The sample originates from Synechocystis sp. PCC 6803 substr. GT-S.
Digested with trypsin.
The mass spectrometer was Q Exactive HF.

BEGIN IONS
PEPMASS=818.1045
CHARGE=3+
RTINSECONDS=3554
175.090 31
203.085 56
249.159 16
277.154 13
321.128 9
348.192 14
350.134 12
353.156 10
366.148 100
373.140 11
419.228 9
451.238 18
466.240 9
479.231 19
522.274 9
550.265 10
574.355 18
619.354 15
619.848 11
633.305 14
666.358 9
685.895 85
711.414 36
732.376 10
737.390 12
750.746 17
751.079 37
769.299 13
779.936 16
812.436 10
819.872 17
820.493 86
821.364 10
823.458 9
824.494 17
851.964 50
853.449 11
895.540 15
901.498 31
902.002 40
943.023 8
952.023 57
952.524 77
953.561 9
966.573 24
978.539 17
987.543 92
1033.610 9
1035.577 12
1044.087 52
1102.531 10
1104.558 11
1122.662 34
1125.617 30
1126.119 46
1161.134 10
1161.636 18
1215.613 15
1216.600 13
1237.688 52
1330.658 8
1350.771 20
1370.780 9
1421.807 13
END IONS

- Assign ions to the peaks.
  574.355 [y5], 711.414 [y6 +H], 824.494 [y7 +L], 895.540 [y8 +A], 966.573 [y9 +A], 1122.662 [y11 +GV], 1237.688 [y12 +N[Deamidated]], 619.354 [y12^2+], 1350.771 [y13 +I], 1421.807 [y14 +A], 779.936 [y15^2+ +H], 823.458 [y16^2+ +S], 851.964 [y17^2+ +G], 901.498 [y18^2+ +V], 952.023 [y19^2+ +T], 987.543 [y20^2+ +A], 1044.087 [y21^2+ +L], 1125.617 [y22^2+ +Y], 750.746 [y22^3+], 1161.134 [y23^2+ +A], 203.085 [b2 +MA], 366.148 [b3 +Y], 479.231 [b4 +L], 550.265 [b5 +A], 1102.531 [b11], 1215.613 [b12 +I], 1330.658 [b13 +N[Deamidated]], 943.023 [y19-18^2+], 978.539 [y20-18^2+], 1035.577 [y21-17^2+], 633.305 [b6-18], 732.376 [b7-18], 175.090 [a2], 451.238 [a4], 522.274 [a5], 812.436 [precursor-17^3+], 249.159 [int. YL-28], 277.154 [int. YL], 348.192 [int. AYL], 353.156 [int. HSQ], 419.228 [int. AYLA], 466.240 [int. LHSQ], 751.079 [y22^3+ 13C], 902.002 [y18^2+ 13C], 952.524 [y19^2+ 13C], 1126.119 [y22^2+ 13C], 1161.636 [y23^2+ 13C]

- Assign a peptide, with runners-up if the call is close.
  {"MAYLATVGSHAIN[Deamidated]GVAALHSQLVK": "high"}